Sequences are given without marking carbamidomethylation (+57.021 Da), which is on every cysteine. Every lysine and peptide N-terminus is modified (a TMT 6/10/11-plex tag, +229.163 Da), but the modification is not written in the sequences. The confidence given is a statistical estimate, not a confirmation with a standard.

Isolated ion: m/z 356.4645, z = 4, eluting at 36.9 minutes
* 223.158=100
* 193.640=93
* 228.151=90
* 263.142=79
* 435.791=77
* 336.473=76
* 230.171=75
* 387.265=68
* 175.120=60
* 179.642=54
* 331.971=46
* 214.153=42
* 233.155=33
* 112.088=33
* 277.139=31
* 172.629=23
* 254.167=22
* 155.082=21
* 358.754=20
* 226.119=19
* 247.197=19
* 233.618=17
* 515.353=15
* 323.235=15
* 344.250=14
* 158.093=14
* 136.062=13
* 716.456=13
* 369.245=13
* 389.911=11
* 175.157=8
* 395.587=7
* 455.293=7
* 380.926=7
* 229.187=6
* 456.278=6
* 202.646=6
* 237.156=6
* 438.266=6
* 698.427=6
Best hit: RS(ph)PGAIKR
Certainty: confident
Close rivals: none close
Monoisotopic mass: 1421.8274 Da
Bond coverage: 6 of 7
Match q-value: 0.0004
Taxon: Mus musculus
Precursor neutral mass: 1421.829 Da
Residues whose order the peaks leave open: I6-K7
Peaks accounted for: 175.120: y1, 323.235: y3 2+, 358.754: y4 2+, 387.265: y5 2+, 435.791: y6 2+, 193.640: b1 2+, 277.139: b2 2+, 158.093: y1-NH3, 515.353: y2-NH3, 455.293: b2-H3PO4, 228.151: b2-H3PO4 2+, 331.971: parent-H3PO4 4+, 155.082: int. PG, 226.119: int. PGA, 112.088: R-NH3 immonium, 230.171: tag ion

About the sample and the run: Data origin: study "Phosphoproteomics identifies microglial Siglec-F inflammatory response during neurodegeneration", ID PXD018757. The material is from Mus musculus. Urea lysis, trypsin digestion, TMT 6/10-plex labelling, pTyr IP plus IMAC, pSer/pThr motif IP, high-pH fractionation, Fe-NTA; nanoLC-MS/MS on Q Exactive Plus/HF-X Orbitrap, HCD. Experimental condition: method: TMT labelled, phosphopeptide enrichment, LC-MS/MS. Protein digestion was performed with trypsin. Fragmentation was done with HCD.